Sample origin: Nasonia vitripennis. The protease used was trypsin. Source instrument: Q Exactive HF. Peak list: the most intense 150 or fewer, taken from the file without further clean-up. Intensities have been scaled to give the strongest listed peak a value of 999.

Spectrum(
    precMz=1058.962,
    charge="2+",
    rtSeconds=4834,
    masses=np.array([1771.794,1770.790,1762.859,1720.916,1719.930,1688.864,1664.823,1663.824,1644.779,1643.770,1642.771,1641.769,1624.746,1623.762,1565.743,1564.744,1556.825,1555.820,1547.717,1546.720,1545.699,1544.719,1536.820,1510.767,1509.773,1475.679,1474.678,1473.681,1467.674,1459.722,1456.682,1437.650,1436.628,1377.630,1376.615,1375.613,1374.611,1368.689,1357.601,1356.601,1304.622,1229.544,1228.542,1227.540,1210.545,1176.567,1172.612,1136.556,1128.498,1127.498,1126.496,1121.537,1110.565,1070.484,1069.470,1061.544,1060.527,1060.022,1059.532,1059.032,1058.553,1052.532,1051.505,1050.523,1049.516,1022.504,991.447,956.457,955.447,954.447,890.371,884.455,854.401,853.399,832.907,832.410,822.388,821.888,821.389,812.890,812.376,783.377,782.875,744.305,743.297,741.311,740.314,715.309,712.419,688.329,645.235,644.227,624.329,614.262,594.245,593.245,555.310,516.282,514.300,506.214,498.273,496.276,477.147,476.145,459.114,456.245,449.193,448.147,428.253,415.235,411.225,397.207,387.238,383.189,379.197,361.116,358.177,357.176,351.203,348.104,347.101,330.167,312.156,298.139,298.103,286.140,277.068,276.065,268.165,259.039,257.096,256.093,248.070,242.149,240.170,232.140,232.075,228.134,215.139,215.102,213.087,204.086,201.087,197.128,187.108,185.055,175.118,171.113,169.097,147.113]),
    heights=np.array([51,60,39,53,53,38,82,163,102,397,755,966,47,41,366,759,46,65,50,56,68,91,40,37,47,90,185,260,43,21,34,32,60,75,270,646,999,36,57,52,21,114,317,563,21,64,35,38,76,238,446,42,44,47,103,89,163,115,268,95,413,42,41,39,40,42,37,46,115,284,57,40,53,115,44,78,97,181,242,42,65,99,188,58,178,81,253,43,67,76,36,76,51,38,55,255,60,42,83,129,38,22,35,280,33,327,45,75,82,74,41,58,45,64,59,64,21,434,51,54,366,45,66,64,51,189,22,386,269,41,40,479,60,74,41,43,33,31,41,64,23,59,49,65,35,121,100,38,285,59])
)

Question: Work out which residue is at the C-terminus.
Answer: R, arginine.

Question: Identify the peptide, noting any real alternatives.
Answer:
  DC[Carbamidomethyl]AEPAVFTGDTLFSGGC[Carbamidomethyl]GR (very high, 99%)

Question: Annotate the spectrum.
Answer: 169.10 (internal-PA); 171.11 (internal-AV); 175.12 (y1); 197.13 (internal-TL-H2O); 201.09 (internal-AE); 215.14 (internal-TL); 232.08 (internal-C[Carbamidomethyl]A); 232.14 (y2); 248.07 (a2); 268.17 (internal-PAV); 276.07 (b2); 277.07 (b2 iso1); 298.14 (internal-AEP); 312.16 (internal-DTL-H2O); 330.17 (internal-DTL); 347.10 (b3); 348.10 (b3 iso1); 361.12 (internal-C[Carbamidomethyl]AE); 397.21 (internal-EPAV); 415.24 (internal-PAVF); 448.15 (a4); 449.19 (y4); 476.15 (b4); 477.15 (b4 iso1); 506.21 (y5); 516.28 (internal-PAVFT); 593.25 (y6); 594.25 (y6 iso1); 715.31 (a7); 740.31 (y7); 741.31 (y7 iso1); 743.30 (b7); 744.31 (b7 iso1); 812.38 (y16-H2O²⁺); 821.39 (y16²⁺); 821.89 (y16²⁺ iso1); 822.39 (y16²⁺ iso2); 853.40 (y8); 854.40 (y8 iso1); 890.37 (b8); 954.45 (y9); 955.45 (y9 iso1); 956.46 (y9 iso2); 1069.47 (y10); 1126.50 (y11); 1127.50 (y11 iso1); 1128.50 (y11 iso2); 1227.54 (y12); 1228.54 (y12 iso1); 1229.54 (y12 iso2); 1356.60 (y13-H2O); 1357.60 (y13-H2O iso1); 1374.61 (y13); 1375.61 (y13 iso1); 1376.62 (y13 iso2); 1377.63 (y13 iso3); 1473.68 (y14); 1474.68 (y14 iso1); 1475.68 (y14 iso2); 1544.72 (y15); 1623.76 (y16-H2O); 1624.75 (y16-NH3); 1641.77 (y16); 1642.77 (y16 iso1); 1643.77 (y16 iso2); 1644.78 (y16 iso3)

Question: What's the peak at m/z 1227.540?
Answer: m/z 1227.540 is due to y12, that is, the last 12 residues (TGDTLFSGGCGR), charge 1+.

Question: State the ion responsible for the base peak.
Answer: Identity of m/z 1374.611: y13 - the last 13 residues (FTGDTLFSGGCGR), charge 1+.

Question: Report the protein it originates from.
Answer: hydroxyacylglutathione hydrolase (100118152, A0A7M7G347), residues 169 to 188.

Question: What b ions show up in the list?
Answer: b2, b3, b4, b7 and b8.